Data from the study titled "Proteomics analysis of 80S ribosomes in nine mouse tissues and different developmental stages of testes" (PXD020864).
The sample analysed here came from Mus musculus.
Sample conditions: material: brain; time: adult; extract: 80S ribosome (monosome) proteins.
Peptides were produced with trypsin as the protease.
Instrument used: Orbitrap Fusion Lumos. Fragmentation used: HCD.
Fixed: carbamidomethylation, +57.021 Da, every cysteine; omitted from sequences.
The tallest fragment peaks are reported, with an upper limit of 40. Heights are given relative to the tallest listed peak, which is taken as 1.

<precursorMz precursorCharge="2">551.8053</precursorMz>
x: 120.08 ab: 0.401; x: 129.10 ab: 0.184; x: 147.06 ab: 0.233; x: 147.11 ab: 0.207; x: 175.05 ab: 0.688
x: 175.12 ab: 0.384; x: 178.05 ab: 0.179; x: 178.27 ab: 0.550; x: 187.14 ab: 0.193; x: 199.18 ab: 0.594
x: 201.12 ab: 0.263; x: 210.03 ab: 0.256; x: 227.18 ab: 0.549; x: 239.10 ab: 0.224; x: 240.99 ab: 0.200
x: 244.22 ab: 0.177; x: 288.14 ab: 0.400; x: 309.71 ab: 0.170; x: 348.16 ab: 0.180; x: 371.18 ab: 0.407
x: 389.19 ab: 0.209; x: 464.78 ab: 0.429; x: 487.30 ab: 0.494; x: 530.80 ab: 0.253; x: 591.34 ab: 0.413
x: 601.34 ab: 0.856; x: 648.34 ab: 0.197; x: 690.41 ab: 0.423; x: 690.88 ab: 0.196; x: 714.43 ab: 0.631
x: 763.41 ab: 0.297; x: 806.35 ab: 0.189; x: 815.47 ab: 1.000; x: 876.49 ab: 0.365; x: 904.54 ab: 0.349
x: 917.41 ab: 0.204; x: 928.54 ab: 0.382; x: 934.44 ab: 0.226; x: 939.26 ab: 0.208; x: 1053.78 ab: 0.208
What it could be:
- [Carbamyl]-MLTINPSKR (very likely, 90%)
PTMs: carbamylation on the N-terminus; Monoisotopic mass: 1101.5965 Da; Intensity explained: 44%; Bond coverage: 6 of 8; Protein match: Calcium/calmodulin-dependent protein kinase type II subunit alpha (Camk2a, P11798); Order not shown by the fragments: P6-K8
Fragment ions:
| m/z | ion |
|---|---|
| 147.06 | a(1) |
| 175.05 | b(1) |
| 175.12 | y(1) |
| 288.14 | b(2) |
| 371.18 | b(3)-H2O |
| 389.19 | b(3) |
| 464.78 | y(8)++ |
| 487.30 | y(4) |
| 601.34 | y(5) |
| 714.43 | y(6) |
| 815.47 | y(7) |
| 928.54 | y(8) |